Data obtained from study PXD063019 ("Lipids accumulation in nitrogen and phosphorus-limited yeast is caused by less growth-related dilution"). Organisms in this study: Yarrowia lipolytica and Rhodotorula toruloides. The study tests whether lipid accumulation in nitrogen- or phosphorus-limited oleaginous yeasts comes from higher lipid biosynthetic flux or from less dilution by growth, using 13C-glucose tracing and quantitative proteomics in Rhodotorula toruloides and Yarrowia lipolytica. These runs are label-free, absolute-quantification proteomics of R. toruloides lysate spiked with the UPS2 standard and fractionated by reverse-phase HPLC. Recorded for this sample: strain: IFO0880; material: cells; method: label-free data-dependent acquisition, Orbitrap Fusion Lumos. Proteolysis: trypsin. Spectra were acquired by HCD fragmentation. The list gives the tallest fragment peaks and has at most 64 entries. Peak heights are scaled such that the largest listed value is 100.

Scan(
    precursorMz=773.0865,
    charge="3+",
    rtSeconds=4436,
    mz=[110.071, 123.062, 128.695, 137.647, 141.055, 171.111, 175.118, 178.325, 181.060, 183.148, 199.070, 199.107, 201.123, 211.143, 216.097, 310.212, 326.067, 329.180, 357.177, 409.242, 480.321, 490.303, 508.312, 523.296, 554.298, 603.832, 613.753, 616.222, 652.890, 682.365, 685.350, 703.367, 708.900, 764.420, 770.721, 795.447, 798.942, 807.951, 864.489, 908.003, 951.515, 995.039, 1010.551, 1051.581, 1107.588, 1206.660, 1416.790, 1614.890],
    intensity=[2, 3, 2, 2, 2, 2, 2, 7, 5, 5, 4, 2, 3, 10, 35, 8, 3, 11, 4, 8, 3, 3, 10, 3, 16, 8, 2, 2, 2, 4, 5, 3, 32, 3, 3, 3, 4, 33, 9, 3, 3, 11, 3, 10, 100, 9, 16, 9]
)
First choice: SQLSSSLPTPLVPSQLGEHLAR
Estimated confidence: 0.99
PTMs: none
Elemental formula: C101H169N29O33
Mass error: -2.6 ppm
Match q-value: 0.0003
Stretches of unproven order: S1-Q2, P8-T9, P10-L11, S14-Q15, G17-A21
Annotation:
imm. H 110.071
int LG 171.111
y1 175.118
int LP-CO 183.148
b2-NH3 199.070
int PT 199.107
int LS 201.123
int LP 211.143
b2 216.097
int PLV 310.212
b3 329.180
int LPTP 409.242
int PTPLV 508.312
y10++ 554.298
y11++ 603.832
y6 682.365
b7-H2O 685.350
b7 703.367
y13++ 708.900
y7 795.447
y15-H2O++ 798.942
y15++ 807.951
y16++ 864.489
y17++ 908.003
y18++ 951.515
y19++ 995.039
y9 1010.551
y20++ 1051.581
y10 1107.588
y11 1206.660
y13 1416.790
y15 1614.890